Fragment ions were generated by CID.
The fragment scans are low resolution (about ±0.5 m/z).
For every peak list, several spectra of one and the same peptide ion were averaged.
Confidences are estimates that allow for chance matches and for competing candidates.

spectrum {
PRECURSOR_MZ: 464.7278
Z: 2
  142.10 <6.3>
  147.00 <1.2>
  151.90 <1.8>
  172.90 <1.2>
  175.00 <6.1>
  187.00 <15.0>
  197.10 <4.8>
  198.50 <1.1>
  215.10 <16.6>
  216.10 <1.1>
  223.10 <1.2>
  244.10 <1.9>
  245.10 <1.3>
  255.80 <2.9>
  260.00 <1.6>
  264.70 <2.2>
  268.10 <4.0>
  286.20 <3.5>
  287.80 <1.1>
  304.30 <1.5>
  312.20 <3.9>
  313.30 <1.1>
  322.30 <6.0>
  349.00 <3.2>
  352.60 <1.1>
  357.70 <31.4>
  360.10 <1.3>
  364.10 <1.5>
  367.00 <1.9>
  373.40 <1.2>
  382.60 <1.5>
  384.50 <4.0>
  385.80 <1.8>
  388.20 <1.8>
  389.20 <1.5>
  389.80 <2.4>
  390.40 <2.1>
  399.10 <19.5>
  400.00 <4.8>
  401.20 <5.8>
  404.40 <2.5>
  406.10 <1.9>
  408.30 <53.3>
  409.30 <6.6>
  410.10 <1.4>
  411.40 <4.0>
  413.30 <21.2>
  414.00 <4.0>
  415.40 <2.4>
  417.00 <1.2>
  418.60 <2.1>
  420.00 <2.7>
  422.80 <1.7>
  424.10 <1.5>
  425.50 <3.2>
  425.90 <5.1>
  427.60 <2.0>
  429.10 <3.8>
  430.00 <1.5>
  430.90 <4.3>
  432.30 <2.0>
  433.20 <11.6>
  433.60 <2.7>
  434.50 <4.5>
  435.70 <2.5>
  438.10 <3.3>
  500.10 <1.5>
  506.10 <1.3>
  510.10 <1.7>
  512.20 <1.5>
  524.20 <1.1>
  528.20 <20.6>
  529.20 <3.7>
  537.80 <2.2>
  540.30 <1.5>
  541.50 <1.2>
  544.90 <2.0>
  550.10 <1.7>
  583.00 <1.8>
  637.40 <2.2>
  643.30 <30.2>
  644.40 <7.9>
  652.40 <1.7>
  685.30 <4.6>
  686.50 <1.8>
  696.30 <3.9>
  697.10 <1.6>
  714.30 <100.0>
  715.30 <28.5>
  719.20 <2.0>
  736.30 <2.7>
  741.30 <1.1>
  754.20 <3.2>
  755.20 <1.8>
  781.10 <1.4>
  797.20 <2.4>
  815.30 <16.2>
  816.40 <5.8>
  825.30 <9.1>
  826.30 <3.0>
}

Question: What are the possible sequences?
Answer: ITADESHR - 99%

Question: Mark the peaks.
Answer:
* 175.00 = y1
* 312.20 = y2
* 399.10 = y3
* 528.20 = y4
* 643.30 = y5
* 714.30 = y6
* 357.70 = y6(2+)
* 815.30 = y7
* 408.30 = y7(2+)
* 215.10 = b2
* 286.20 = b3
* 401.20 = b4
* 754.20 = b7
* 696.30 = y6-18
* 197.10 = b2-18
* 268.10 = b3-18
* 736.30 = b7-18
* 187.00 = a2
* 400.00 = y3 13C
* 529.20 = y4 13C
* 644.40 = y5 13C
* 715.30 = y6 13C
* 755.20 = b7 13C
* 816.40 = y7 13C

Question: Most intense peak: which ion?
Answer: The peak at m/z 714.30 is assigned to y6, which represents the last 6 residues (ADESHR), charge 1+.

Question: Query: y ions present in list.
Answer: y1, y2, y3, y4, y5, y6 and y7.